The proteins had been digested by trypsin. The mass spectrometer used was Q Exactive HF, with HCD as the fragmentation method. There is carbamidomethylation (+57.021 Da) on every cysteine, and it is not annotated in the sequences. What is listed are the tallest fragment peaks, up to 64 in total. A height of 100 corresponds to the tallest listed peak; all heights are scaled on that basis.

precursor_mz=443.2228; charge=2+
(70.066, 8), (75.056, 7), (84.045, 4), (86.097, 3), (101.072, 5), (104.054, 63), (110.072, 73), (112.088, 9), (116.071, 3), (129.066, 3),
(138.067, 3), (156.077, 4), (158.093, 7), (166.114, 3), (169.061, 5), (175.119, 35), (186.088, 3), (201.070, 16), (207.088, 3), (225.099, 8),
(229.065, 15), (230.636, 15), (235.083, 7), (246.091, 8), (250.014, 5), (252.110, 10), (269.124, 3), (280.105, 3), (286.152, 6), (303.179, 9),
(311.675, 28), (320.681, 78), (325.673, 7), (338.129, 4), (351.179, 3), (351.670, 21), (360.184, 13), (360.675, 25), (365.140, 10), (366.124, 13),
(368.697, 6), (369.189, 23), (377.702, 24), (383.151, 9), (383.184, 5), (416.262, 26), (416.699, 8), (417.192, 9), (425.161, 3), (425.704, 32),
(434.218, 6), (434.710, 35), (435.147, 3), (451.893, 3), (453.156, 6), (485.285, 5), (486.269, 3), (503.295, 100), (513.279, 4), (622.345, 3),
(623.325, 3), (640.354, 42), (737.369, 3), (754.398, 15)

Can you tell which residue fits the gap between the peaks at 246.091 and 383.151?
The spacing comes out at 137.060. That corresponds to histidine (H), residue mass 137.059.

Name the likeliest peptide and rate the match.
1) MNHSLQR (prob. 99%)

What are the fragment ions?
| m/z | ion |
|---|---|
| 503.295 | y4 |
| 320.681 | y5^2 |
| 110.072 | imm H |
| 104.054 | imm M |
| 640.354 | y5 |
| 434.710 | prec-17^2 |
| 175.119 | y1 |
| 311.675 | y5-18^2 |
| 416.262 | y3 |
| 377.702 | y6^2 |
| 369.189 | y6-17^2 |
| 229.065 | b2-17 |
| 754.398 | y6 |
| 366.124 | b3-17 |
| 365.140 | b3-18 |
| 252.110 | int NH |
| 383.151 | b3 |
| 112.088 | imm R-17 |
| 303.179 | y2 |
| 225.099 | int HS |
| 246.091 | b2 |
| 158.093 | y1-17 |
| 368.697 | y6-18^2 |
| 286.152 | y2-17 |
| 434.218 | prec-18^2 |
| 453.156 | b4-17 |
| 485.285 | y4-18 |
| 101.072 | imm Q |
| 84.045 | imm Q-17 |
| 737.369 | y6-17 |
| 486.269 | y4-17 |
| 623.325 | y5-17 |
| 622.345 | y5-18 |
| 207.088 | int HS-18 |
| 86.097 | imm L/I |

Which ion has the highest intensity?
The ion y4 gives the peak at m/z 503.295; it corresponds to the last 4 residues (SLQR), charge 1+.

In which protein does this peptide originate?
Uncharacterized protein (NITINOP_0868, A0A0S4KN20), residues 1 to 7.

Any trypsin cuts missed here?
Count: 0.